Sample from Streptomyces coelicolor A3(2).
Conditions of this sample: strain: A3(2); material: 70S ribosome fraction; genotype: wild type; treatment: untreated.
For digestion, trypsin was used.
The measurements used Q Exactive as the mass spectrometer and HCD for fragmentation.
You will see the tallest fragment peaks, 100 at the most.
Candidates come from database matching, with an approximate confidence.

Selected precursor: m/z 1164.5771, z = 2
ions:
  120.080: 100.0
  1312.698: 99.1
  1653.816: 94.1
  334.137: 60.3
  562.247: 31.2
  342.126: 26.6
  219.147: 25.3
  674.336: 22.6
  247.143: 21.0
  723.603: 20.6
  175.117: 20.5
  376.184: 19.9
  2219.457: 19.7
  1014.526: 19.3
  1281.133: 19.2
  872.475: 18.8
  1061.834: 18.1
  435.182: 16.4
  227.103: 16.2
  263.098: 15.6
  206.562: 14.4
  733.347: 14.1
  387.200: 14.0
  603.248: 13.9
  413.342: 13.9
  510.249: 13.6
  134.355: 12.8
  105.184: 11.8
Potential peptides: {"ADFVELPEDPETLVVEQIER": 0.90}
Molecular formula: C103H162N24O37 | Monoisotopic mass: 2327.1533 Da | Precursor error: -5.8 ppm | Matched intensity: 70% | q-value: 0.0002 | Protein: Succinate dehydrogenase flavoprotein subunit (dhsA, Q9KZ90) | Residues: 421-440 | Organism: Streptomyces coelicolor | Observed mass: 2327.140 Da
What each peak is:
  120.080 imm F
  175.117 y1
  219.147 int FV-CO
  247.143 int FV
  263.098 int DF
  334.137 b3
  342.126 int PED
  376.184 int FVE
  562.247 b5
  674.336 y5
  872.475 y7
  1312.698 y11
  1653.816 y14